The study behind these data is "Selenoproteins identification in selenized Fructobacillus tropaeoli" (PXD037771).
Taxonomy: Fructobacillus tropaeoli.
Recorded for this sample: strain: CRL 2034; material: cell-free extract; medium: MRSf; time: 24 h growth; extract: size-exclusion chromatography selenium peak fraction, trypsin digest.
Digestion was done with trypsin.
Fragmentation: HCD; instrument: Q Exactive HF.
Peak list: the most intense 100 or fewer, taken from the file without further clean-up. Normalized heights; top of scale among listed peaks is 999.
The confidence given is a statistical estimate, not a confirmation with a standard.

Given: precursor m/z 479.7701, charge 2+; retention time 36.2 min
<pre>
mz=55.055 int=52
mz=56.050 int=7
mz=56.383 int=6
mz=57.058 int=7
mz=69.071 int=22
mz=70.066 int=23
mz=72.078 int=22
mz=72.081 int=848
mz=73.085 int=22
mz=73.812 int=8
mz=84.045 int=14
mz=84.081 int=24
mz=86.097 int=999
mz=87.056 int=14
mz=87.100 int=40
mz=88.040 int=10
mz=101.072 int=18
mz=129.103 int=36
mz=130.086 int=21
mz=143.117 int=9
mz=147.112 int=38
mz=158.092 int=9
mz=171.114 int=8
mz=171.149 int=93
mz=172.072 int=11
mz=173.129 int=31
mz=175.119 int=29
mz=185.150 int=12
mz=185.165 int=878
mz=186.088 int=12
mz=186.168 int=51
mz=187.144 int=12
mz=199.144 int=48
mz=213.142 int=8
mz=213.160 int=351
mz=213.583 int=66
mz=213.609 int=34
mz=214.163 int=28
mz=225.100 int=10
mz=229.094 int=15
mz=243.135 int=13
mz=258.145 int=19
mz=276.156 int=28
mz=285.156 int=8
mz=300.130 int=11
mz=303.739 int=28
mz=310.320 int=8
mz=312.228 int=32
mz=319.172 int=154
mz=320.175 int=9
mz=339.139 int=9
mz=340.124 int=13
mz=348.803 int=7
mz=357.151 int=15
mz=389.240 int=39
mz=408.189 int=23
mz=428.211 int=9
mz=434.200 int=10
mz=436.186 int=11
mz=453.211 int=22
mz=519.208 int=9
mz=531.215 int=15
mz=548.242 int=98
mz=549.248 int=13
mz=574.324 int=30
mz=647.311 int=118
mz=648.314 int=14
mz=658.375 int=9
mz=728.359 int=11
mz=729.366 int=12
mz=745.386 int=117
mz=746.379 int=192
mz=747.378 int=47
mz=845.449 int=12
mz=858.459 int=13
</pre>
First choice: IVVVNDGSR (confidence 99%)
Chemical formula: C40H71N13O14; Mass error: +1.4 ppm; Share of listed intensity explained: 81%; Backbone bonds with an ion: 7 of 8; Source protein: Glycosyltransferase involved in cell wall bisynthesis (WcaA) (R53137_KAKDMLNK_00483, A0ABN9YRE6); Neutral mass: 957.526 Da; Stretches of unproven order: G7-S8
Fragment annotation:
72.08: imm. V
73.09: imm. V isotope
86.10: imm. L/I
87.06: imm. N
87.10: imm. L/I isotope
88.04: imm. D
158.09: y1-NH3
171.15: internal VV-CO
175.12: y1
185.17: a2
186.17: a2 isotope
199.14: internal VV
213.16: b2
214.16: b2 isotope
312.23: b3
319.17: y3
320.18: y3 isotope
428.21: internal VVND
434.20: y4
531.22: y5-NH3
548.24: y5
549.25: y5 isotope
647.31: y6
648.31: y6 isotope
746.38: y7
747.38: y7 isotope
845.45: y8